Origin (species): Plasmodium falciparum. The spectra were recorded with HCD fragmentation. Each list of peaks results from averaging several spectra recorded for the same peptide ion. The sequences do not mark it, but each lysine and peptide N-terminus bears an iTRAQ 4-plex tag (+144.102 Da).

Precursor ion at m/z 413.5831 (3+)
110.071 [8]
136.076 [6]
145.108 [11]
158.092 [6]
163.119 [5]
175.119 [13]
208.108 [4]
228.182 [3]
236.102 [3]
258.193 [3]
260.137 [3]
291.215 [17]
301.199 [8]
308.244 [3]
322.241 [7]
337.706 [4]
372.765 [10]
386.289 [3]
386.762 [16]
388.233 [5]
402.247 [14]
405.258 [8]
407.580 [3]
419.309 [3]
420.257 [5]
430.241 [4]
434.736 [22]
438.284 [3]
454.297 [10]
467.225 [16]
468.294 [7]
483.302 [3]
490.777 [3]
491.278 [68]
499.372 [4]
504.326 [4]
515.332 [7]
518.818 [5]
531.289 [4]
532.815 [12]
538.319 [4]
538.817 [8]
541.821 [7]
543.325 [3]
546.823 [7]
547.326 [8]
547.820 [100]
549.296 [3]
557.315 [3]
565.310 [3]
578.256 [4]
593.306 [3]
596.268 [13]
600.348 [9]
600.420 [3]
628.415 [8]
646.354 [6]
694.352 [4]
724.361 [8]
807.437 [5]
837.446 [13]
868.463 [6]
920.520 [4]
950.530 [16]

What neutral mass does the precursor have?
1237.727 Da, calculated as (m/z − 1.00728) × 3.

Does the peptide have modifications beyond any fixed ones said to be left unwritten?
No, nothing to report.

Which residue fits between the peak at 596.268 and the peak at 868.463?
Observed difference: 272.195. Matching residue: lysine (K) with an iTRAQ 4-plex tag. Residue mass: 272.197.

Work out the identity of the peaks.
y6(2+) at 491.278 | y5(2+) at 434.736 | b4(2+) at 386.762 | y3 at 467.225 | y1 at 175.119 | y4 at 596.268 | b6(2+) at 532.815 | cleaved tag at 145.108 | b5(2+) at 468.294 | b3(2+) at 322.241 | IKE internal at 515.332 | y5 at 868.463 | imm(Y) at 136.076 | y1-NH3 at 158.092 | KEYE internal at 694.352 | y4-H2O at 578.256 | p-H2O(3+) at 407.580 | b1 at 258.193 | KEY internal at 565.310

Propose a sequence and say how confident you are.
IIKEYER
How sure: almost certain, 99%
Alternative assignments: none